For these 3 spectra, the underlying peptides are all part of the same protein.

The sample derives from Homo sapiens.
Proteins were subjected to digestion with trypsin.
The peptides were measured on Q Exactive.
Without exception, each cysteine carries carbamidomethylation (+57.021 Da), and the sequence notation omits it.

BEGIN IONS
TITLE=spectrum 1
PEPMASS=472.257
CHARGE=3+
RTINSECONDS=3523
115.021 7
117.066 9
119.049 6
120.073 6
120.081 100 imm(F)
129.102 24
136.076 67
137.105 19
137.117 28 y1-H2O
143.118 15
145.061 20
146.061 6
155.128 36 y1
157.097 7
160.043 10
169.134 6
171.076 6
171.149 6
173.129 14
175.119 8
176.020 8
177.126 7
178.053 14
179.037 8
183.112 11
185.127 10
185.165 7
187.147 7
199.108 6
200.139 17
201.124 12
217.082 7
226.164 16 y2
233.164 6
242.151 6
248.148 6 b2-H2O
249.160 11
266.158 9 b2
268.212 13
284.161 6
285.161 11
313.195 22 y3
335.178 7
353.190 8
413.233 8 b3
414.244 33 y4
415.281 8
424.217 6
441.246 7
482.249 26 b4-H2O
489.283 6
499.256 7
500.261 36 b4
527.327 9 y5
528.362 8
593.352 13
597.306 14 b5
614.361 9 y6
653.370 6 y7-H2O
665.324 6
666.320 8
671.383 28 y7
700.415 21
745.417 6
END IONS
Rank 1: K(+8)EFSPFGSITSAK(+8)
Match confidence: confident

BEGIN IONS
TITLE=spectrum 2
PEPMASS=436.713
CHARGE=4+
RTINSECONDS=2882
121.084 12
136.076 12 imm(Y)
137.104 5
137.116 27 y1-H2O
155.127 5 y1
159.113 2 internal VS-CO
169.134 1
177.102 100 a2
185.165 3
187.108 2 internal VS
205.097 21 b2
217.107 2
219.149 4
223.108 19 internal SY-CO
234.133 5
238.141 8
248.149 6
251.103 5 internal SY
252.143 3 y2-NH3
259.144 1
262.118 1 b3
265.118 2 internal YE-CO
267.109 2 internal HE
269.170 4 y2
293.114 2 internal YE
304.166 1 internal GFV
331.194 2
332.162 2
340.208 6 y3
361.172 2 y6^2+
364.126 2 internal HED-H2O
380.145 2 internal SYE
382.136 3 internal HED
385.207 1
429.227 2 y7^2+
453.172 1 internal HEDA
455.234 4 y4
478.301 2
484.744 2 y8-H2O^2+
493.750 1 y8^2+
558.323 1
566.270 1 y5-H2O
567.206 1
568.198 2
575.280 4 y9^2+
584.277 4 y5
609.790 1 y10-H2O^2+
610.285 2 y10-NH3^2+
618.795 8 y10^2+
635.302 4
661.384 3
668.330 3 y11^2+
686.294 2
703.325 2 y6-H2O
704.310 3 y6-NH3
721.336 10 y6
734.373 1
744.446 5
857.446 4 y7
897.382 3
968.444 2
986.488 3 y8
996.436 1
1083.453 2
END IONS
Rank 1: GFGFVSYEK(+8)HEDANK(+8)
Match confidence: confident

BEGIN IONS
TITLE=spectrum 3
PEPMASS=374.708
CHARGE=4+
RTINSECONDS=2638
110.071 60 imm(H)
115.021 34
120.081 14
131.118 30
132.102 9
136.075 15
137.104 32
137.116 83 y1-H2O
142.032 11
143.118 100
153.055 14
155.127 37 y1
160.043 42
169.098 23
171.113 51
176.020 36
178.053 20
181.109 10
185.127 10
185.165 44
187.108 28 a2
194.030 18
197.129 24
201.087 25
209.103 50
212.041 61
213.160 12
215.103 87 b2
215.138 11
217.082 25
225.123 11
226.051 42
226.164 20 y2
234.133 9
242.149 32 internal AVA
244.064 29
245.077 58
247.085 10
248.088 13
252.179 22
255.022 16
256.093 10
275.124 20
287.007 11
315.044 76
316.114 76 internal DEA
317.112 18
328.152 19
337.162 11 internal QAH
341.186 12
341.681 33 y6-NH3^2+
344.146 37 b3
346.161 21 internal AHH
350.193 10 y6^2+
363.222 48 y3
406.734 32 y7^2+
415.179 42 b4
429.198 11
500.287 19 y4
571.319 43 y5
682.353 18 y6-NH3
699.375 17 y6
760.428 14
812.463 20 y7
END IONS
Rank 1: VDEAVAVLQAHHAK(+8)
Match confidence: confident

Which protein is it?
Polyadenylate-binding protein 4 (PABPC4, Q13310).

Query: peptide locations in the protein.
GFGFVSYEKHEDANK (232-246), KEFSPFGSITSAK (312-324), VDEAVAVLQAHHAK (616-629).

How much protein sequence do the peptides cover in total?
The covered part amounts to 42 of 644 residues (7%).